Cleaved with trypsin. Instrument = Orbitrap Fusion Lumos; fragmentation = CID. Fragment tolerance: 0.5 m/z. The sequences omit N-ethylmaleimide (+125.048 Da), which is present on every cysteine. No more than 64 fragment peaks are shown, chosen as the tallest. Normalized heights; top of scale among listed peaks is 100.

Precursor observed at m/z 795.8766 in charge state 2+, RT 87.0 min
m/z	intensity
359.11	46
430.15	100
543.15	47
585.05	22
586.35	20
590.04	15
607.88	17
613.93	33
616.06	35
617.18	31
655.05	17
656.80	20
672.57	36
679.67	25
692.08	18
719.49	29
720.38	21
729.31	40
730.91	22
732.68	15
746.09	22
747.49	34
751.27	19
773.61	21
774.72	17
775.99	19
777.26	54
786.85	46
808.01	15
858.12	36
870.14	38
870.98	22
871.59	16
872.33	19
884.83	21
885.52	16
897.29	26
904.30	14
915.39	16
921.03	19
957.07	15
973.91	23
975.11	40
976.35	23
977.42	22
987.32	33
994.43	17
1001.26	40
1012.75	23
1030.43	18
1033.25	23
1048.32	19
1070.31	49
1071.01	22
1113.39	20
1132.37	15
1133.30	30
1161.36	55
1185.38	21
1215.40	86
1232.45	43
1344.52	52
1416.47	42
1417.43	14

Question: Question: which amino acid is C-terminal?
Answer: That is arginine (R).

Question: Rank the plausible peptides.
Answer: VFECEEDAIAAIR [0.99]

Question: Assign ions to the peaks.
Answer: {"y3": 359.11, "y4": 430.15, "y5": 543.15, "y7": 729.31, "y9": 987.32, "y10": 1215.40, "y11": 1344.52, "y11++": 672.57, "b8": 1048.32, "b9": 1161.36, "b10": 1232.45, "b12": 1416.47, "p-H2O++": 786.85, "b12 M+1": 1417.43}

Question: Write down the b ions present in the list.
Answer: b8, b9, b10 and b12.

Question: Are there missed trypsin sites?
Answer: None present.